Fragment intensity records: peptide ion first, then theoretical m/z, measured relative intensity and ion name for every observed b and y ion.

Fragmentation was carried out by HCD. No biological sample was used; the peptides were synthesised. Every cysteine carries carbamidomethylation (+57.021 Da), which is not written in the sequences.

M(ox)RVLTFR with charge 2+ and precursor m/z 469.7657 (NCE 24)
(175.119 100) "y1"
(304.144 16) "b2"
(309.176 4) "b5²⁺"
(322.187 15) "y2"
(396.248 6) "y6²⁺"
(403.212 8) "b3"
(423.235 24) "y3"
(516.296 19) "b4"
(536.319 29) "y4"
(617.344 34) "b5"
(635.388 59) "y5"
(764.412 63) "b6"

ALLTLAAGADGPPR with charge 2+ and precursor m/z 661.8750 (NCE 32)
(175.119 3) "y1"
(185.128 35) "b2"
(272.172 2) "y2"
(298.213 13) "b3"
(369.224 9) "y3"
(399.260 21) "b4"
(426.246 79) "y4"
(512.344 4) "b5"
(541.273 8) "y5"
(583.381 4) "b6"
(612.310 9) "y6"
(669.331 60) "y7"
(740.369 66) "y8"
(811.406 100) "y9"
(924.490 41) "y10"
(1025.537 45) "y11"
(1138.621 10) "y12"

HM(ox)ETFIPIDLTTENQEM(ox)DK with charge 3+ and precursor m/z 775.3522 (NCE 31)
(147.113 6) "y1"
(262.140 5) "y2"
(285.102 8) "b2"
(388.176 3) "b6²⁺"
(409.175 7) "y3"
(414.144 4) "b3"
(436.702 6) "b7²⁺"
(515.192 4) "b4"
(538.218 8) "y4"
(556.232 2) "y9²⁺"
(657.824 1) "b11²⁺"
(662.260 27) "b5"
(666.276 4) "y5"
(775.344 100) "b6"
(780.319 15) "y6"
(909.362 12) "y7"
(985.481 4) "b8"
(1010.410 19) "y8"
(1100.508 15) "b9"
(1111.457 17) "y9"
(1213.592 1) "b10"
(1224.541 4) "y10"
(1339.568 8) "y11"

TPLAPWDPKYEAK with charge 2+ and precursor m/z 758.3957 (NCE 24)
(147.113 1) "y1"
(199.108 5) "b2"
(218.150 9) "y2"
(312.192 21) "b3"
(347.193 2) "y3"
(383.229 62) "b4"
(480.282 1) "b5"
(510.256 1) "y4"
(567.285 19) "y9²⁺"
(602.803 13) "y10²⁺"
(659.346 8) "y11²⁺"
(666.361 1) "b6"
(685.343 1) "b12²⁺"
(707.872 14) "y12²⁺"
(735.404 29) "y6"
(781.388 19) "b7"
(850.430 3) "y7"
(1036.510 3) "y8"
(1133.563 100) "y9"
(1204.600 13) "y10"
(1298.642 7) "b11"
(1317.684 6) "y11"
(1369.679 1) "b12"

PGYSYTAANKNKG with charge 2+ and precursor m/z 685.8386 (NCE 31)
(155.081 100) "b2"
(204.134 45) "y2"
(318.145 80) "b3"
(318.177 35) "y3"
(405.177 43) "b4"
(560.315 30) "y5"
(568.240 28) "b5"
(608.801 29) "y11²⁺"
(631.352 38) "y6"
(637.312 39) "y12²⁺"
(648.323 85) "b12²⁺"
(669.288 21) "b6"
(702.389 46) "y7"
(803.437 82) "y8"
(966.500 48) "y9"
(1053.532 83) "y10"
(1216.596 24) "y11"
(1273.617 33) "y12"

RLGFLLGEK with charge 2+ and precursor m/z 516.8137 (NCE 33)
(147.113 94) "y1"
(270.192 3) "b2"
(276.155 20) "y2"
(294.187 3) "b5²⁺"
(327.214 4) "b3"
(333.177 66) "y3"
(350.729 3) "b6²⁺"
(379.240 1) "b7²⁺"
(446.261 21) "y4"
(474.282 29) "b4"
(587.366 93) "b5"
(700.450 67) "b6"
(757.472 90) "b7"
(763.435 5) "y7"
(876.519 5) "y8"
(886.515 100) "b8"